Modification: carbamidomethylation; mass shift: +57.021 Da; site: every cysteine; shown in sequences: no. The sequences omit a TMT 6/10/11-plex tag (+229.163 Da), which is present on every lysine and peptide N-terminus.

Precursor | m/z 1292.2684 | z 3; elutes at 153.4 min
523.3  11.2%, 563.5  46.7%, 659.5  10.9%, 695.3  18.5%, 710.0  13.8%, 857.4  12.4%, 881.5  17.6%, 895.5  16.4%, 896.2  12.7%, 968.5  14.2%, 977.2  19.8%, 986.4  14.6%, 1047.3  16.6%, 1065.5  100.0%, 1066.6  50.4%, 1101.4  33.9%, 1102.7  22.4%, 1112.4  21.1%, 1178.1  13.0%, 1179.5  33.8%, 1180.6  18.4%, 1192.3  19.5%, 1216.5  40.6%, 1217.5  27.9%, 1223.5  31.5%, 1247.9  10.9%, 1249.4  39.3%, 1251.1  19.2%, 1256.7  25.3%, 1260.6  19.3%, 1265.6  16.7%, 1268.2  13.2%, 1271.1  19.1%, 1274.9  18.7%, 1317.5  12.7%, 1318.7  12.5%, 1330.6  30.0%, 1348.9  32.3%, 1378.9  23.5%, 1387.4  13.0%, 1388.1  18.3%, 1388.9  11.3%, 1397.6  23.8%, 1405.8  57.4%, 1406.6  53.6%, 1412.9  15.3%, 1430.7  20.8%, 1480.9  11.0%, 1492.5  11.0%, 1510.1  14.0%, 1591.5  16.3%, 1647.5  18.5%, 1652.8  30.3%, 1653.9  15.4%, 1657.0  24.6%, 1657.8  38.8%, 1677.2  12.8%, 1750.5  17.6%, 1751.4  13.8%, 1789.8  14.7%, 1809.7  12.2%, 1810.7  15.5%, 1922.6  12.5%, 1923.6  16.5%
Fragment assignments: y2+ +FK 523.3, y4+ +TA 695.3, y6+ +GE 881.5, y7+ +S 968.5, y8+ +P 1065.5, y13+ 1652.8, y14+ +H 1789.8, y14++ 895.5, y15++ +Y 977.2, y19++ 1223.5, y21++ +TI 1330.6, y22++ +D 1388.1, y24++ +ED 1510.1, y26++ +FF 1657.0, b3+ +FAD 563.5, b5+ +FF 857.4, b6+ +E 986.4, b7+ +D 1101.4, b8+ +D 1216.5, b9+ +T 1317.5, b10+ +I 1430.7, b13+ +SEY 1809.7, b16++ +IYH 1112.4, b17++ +C 1192.3, b18++ +N 1249.4, b20++ +AQ 1348.9, b21++ +N 1405.8, b27++ 1677.2, b28++ +F 1750.5, y9+ or y18++ 1179.5, y22-H2O++ or y11+ 1378.9, y8+ isotope 1066.6, b8+ isotope 1217.5, y13+ isotope 1653.9, b13+ isotope 1810.7
Shortlist:
- FADFFEDDTISEYIYHCNAQNPSGETAFK (99%)
Modified residues: only the fixed ones
Theoretical neutral mass: 3873.7874 Da
Intensity explained: 64%
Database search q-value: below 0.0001
From protein: (Lyso)-N-acylphosphatidylethanolamine lipase (Abhd4, Q8VD66)
Order not shown by the fragments: F1-D3, S11-Y13, A19-Q20, G24-E25, T26-A27

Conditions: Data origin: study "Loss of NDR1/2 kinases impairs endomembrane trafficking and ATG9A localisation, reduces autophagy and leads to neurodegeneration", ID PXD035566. Source organism: Mus musculus. Sample details: strain: C57BL/6J background; material: hippocampus; time: postnatal day 20; extract: total proteome (phospho-enrichment flow-through), high-pH reversed-phase fraction; tmt mix: 5 control and 5 Ndr1/2 double knockout hippocampi; fraction: high-pH fraction 4. Proteolytic enzyme: trypsin. Mass spectrometer Orbitrap Eclipse, fragmentation CID. Fragments were measured at unit resolution, so match them within 0.5 m/z.